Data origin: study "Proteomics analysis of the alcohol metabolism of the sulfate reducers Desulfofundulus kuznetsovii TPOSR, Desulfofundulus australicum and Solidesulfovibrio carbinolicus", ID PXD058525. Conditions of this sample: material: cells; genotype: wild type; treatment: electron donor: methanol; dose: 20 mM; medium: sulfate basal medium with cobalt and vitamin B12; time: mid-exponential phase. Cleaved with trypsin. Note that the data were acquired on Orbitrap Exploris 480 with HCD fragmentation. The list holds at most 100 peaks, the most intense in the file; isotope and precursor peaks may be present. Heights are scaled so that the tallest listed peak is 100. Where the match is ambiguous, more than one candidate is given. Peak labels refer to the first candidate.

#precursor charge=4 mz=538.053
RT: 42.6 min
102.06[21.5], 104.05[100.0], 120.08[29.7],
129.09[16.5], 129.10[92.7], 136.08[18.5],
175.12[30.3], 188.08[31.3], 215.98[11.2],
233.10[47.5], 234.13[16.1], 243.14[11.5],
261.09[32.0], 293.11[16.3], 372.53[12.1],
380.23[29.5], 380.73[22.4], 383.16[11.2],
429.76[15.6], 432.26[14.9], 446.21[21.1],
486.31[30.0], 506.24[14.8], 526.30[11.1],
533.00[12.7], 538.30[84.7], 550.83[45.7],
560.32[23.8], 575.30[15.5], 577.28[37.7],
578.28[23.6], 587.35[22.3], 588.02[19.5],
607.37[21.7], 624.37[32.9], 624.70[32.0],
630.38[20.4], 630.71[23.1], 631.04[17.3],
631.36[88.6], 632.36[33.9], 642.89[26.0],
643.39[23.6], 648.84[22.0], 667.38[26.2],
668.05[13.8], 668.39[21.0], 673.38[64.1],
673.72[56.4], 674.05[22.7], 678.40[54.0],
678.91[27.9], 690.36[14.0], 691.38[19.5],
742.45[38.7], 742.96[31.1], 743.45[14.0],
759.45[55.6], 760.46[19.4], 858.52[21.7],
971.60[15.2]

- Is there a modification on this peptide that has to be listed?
  No, none to report.

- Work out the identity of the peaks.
  104.05 [imm M]; 631.36 [y6]; 673.38 [y18+++]; 673.72 [y18+++ iso1]; 759.45 [y7]; 678.40 [y13++]; 233.10 [a2]; 550.83 [y10++]; 742.45 [y14++]; 632.36 [y6 iso1]; 261.09 [b2]; 742.96 [y14++ iso1]; 175.12 [y1]; 486.31 [y9++]; 380.23 [y7++]; 678.91 [y13++ iso1]; 642.89 [y12++]; 560.32 [y5]; 643.39 [y12++ iso1]; 630.71 [y17+++ iso1]; 674.05 [y18+++ iso2]; 380.73 [y7++ iso1]; 587.35 [y16+++]; 607.37 [y11++]; 858.52 [y8]; 102.06 [imm E]; 630.38 [y17+++]; 760.46 [y7 iso1]; 136.08 [imm Y]; 631.04 [y17+++ iso2]; 293.11 [int. EY]; 429.76 [y8++]; 971.60 [y9]; 432.26 [y4]; 533.00 [y15+++]; 243.14 [int. LE]

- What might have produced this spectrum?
  MEEYLKAALEIVKAQASVR
Confidence in the match: almost certain, 99%